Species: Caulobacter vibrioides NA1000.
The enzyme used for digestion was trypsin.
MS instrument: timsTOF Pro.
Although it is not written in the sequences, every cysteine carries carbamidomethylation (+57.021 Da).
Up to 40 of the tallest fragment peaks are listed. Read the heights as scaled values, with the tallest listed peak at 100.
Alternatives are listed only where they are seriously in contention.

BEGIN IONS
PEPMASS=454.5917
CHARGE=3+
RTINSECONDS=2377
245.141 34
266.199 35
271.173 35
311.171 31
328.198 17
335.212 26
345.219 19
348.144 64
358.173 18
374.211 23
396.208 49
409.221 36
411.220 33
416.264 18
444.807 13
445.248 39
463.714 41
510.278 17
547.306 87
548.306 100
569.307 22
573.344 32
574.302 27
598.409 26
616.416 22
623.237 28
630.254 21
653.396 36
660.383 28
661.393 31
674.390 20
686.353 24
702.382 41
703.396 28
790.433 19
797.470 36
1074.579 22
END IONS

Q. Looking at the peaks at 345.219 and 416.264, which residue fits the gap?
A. The gap amounts to 71.045; the matching residue is alanine (A) at residue mass 71.037.

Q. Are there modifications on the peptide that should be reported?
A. No.

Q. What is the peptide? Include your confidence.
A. KYPIAELMAGIR
Reliability: near certain, 99%

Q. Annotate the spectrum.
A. 271.173 (y2-17); 328.198 (y3-17); 345.219 (y3); 374.211 (YPI internal); 416.264 (y4); 445.248 (YPIA internal); 547.306 (y5); 573.344 (b5); 660.383 (y6); 674.390 (a6); 702.382 (b6); 797.470 (b7-18); 1074.579 (b10)

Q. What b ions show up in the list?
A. b5, b6 and b10.

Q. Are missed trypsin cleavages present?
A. 1 skipped, after K1.

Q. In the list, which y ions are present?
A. y3, y4, y5 and y6.

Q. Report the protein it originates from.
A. Dual-specificity RNA methyltransferase RlmN (rlmN, B8GXM4), residues 266 to 277.